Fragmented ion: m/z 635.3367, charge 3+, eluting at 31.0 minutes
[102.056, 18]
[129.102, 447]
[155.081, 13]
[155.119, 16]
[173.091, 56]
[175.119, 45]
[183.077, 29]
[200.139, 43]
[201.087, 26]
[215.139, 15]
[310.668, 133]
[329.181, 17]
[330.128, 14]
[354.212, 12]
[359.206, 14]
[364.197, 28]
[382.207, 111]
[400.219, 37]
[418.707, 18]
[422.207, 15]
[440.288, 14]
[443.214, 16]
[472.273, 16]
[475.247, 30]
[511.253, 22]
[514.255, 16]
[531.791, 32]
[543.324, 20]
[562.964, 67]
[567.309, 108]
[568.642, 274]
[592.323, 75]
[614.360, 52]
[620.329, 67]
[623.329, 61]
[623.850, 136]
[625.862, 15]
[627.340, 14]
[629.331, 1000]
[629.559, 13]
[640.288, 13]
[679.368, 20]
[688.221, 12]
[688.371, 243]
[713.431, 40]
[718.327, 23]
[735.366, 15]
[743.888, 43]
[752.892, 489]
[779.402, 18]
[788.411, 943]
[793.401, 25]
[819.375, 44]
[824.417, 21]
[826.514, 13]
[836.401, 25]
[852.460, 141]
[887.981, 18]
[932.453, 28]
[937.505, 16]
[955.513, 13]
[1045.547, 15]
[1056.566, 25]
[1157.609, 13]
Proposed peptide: EAKAEEIALLTDMASRR (99%)
Molecular formula: C79H138N24O28S
Precursor error: +2.6 ppm
Share of listed intensity explained: 81%
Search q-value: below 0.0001
Taxon: Akkermansia muciniphila
Measured neutral mass: 1902.988 Da
Order taken from the database: T11-D12, M13-R16
Assigned peaks:
  629.331 p-H2O^3
  788.411 y14^2
  752.892 y13^2
  568.642 y15^3
  688.371 y12^2
  852.460 y15^2
  623.850 y11^2
  310.668 y5^2
  382.207 b4-H2O
  567.309 y10^2
  592.323 y16^3
  620.329 y5
  173.091 a2
  175.119 y1
  819.375 y7-NH3
  200.139 internal-AK
  400.219 b4
  531.791 y9^2
  475.247 y8^2
  183.077 b2-H2O
  932.453 y8-NH3
  201.087 b2
  836.401 y7
  718.327 y6-NH3
  511.253 b5-H2O
  824.417 b8-H2O
  679.368 y12-H2O^2
  102.056 a1
  779.402 y14-H2O^2
  418.707 y7^2
  887.981 y16^2
  329.181 b3
  443.214 internal-AEEI
  937.505 b9-H2O
  1045.547 y9-NH3
  330.128 internal-AEE
  640.288 b6-H2O
  955.513 b9
Probably mixed in: ITDDLVAAISPR (2+), giving b2 215.139, y3 359.206, y5 543.324, y6 614.360, y7 713.431, y8 826.514, y10 1056.566, y11 1157.609

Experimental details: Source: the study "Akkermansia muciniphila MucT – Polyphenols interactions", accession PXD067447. Source species: Akkermansia muciniphila ATCC BAA-835. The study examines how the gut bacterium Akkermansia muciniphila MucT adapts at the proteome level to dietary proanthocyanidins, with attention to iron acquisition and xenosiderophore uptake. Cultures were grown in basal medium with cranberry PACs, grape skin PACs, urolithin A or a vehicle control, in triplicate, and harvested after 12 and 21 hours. Sample details: strain: MucT (ATCC BAA-835); material: cells; medium: basal medium; treatment: vehicle control; time: 21 h. The enzyme used for digestion was trypsin. These are HCD spectra acquired on Orbitrap Exploris 480.